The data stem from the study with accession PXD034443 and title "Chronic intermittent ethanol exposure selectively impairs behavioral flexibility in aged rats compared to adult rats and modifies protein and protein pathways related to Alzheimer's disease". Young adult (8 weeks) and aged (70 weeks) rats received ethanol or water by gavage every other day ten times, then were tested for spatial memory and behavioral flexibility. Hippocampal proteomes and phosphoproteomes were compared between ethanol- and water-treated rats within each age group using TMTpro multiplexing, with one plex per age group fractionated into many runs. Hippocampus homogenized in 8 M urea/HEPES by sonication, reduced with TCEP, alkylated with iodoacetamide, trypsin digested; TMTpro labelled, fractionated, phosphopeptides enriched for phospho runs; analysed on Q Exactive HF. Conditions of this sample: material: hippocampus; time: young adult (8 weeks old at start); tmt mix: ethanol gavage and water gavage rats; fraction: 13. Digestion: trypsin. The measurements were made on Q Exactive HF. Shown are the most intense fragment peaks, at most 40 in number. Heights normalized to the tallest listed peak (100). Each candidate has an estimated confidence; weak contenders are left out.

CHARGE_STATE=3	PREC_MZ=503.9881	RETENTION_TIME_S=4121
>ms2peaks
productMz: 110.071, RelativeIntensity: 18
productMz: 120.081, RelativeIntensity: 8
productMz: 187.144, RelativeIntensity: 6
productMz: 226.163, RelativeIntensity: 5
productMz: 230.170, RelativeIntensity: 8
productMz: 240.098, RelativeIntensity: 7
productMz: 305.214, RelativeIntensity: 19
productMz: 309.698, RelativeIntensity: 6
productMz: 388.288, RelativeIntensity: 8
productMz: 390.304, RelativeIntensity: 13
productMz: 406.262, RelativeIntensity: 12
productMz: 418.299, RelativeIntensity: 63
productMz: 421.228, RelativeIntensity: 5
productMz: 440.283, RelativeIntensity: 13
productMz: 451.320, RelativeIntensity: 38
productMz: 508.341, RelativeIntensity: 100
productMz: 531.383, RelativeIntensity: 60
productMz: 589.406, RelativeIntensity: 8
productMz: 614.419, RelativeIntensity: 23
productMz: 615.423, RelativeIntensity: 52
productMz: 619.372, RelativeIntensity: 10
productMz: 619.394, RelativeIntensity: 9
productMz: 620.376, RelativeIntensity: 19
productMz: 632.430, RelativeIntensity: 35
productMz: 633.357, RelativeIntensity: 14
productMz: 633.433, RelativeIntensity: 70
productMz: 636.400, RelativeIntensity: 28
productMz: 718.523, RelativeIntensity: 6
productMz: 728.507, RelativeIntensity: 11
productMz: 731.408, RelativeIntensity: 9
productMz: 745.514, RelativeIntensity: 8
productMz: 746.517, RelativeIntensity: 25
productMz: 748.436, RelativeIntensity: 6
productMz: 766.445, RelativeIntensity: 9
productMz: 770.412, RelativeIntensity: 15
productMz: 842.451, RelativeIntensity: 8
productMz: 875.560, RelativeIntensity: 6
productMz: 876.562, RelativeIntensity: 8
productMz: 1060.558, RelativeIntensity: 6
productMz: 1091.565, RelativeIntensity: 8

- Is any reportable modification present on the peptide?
  Yes, the peptide is modified: a TMTpro tag on the N-terminus and a TMTpro tag on K8.

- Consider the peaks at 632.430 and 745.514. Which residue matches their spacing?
  The spacing comes out at 113.084. That corresponds to leucine or isoleucine (L/I), residue mass 113.084.

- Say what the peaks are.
  451.32 -> y1 +K(tmtpro), 226.16 -> y1(2+), 508.34 -> y2 +G, 636.40 -> y3 +Q, 418.30 -> b1 +(tmtpro)-L, 531.38 -> b2 +I, 632.43 -> b3 +T, 745.51 -> b4 +L, 619.37 -> y3-17, 614.42 -> b3-18, 390.30 -> a1, 305.21 -> cleaved tag

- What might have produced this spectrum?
  1. (tmtpro)-LITLEQGK(tmtpro)	99%